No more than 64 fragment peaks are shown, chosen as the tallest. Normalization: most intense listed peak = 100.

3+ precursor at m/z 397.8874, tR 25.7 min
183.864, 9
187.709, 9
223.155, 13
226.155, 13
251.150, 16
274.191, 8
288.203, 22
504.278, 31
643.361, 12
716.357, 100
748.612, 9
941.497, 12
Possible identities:
* IHPKPDSELR, highly likely, 90%
Theoretical neutral mass: 1190.6408 Da | Mass error: -0.3 ppm | Matched intensity: 82% | Bond coverage: 4 of 9 | Protein: Uncharacterized protein (CT1900, Q8KB89) | Location: 326-335 | Measured neutral mass: 1190.640 Da
Ions assigned:
183.864, 9 <?>
187.709, 9 <?>
223.155, 13 <a2>
226.155, 13 <internal PK>
251.150, 16 <b2>
274.191, 8 <?>
288.203, 22 <y2>
504.278, 31 <y4>
643.361, 12 <?>
716.357, 100 <y6>
748.612, 9 <?>
941.497, 12 <y8>

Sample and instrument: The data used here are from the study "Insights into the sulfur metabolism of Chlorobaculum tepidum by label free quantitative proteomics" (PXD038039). This one is from Chlorobaculum tepidum TLS. Conditions of this sample: material: extracellular sulfur globules; time: 20 hours post incubation. The protein sample was treated with trypsin for digestion. Precursors were fragmented using HCD.